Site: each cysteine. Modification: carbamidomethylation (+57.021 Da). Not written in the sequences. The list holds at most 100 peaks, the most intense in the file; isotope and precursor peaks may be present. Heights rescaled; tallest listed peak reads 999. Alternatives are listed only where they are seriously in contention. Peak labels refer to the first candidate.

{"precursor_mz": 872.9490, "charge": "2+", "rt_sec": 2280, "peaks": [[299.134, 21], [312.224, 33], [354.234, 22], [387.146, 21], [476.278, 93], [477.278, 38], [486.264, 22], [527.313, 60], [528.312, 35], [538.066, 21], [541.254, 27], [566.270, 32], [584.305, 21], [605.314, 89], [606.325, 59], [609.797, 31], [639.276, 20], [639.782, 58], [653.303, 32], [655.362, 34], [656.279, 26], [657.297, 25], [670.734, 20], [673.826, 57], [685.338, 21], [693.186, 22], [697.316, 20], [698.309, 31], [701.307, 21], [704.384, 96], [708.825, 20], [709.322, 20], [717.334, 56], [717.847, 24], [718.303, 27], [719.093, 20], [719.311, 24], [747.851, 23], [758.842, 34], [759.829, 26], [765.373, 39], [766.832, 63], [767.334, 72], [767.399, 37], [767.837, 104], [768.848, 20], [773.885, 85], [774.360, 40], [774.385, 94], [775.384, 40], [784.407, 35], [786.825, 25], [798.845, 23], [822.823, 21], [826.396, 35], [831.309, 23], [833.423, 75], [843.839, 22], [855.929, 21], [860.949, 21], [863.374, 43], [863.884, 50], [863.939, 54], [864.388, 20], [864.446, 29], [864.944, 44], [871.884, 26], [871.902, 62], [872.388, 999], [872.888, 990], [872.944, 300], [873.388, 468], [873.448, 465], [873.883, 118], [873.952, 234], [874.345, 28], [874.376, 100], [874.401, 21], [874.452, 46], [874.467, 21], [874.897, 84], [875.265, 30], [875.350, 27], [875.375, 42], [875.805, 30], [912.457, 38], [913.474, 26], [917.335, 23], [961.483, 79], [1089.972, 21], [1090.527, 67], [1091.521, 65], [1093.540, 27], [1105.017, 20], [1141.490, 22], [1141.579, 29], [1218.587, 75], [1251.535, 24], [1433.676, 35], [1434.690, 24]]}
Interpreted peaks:
mz,ion
476.278,y4
605.314,y5 +E
704.384,y6 +V
833.423,y7 +E
961.483,y8 +Q
1090.527,y9 +E
1218.587,y10 +Q
609.797,y10++
673.826,y11++ +Q
1433.676,y12 +S
717.334,y12++
773.885,y13++ +L
312.224,b3 +VVL
527.313,b5 +SQ
655.362,b6 +Q
784.407,b7 +E
912.457,b8 +Q
708.825,y12-NH3++
765.373,y13-NH3++
767.399,b7-NH3
863.939,parent-H2O++
872.944,parent++
387.146,internal-EQE
477.278,y4 isotope
528.312,b5 isotope
709.322,y12-NH3++ isotope
774.385,y13++ isotope
864.446,parent-H2O++ isotope
864.944,parent-H2O++ 2nd isotope
873.448,parent++ isotope
873.952,parent++ 2nd isotope
1091.521,y9 isotope
1434.690,y12 isotope
Candidates, best first: {"VVLSQQEQEVESTLR": "firm"}
Modifications: none | Formula: C73H125N21O28 | Calculated monoisotopic mass: 1743.9003 Da | Share of listed intensity explained: 36% | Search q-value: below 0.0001 | Precursor neutral mass: 1743.883 Da | Order taken from the database: S12-R15

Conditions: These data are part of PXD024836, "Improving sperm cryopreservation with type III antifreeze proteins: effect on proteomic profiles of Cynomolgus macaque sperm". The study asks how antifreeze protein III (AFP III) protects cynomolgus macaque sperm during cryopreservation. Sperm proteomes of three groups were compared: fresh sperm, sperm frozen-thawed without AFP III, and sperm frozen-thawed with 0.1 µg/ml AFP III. Recorded for this sample: organism: Macaca fascicularis; material: sperm. The proteins had been digested by trypsin. Mass spectrometer: timsTOF Pro.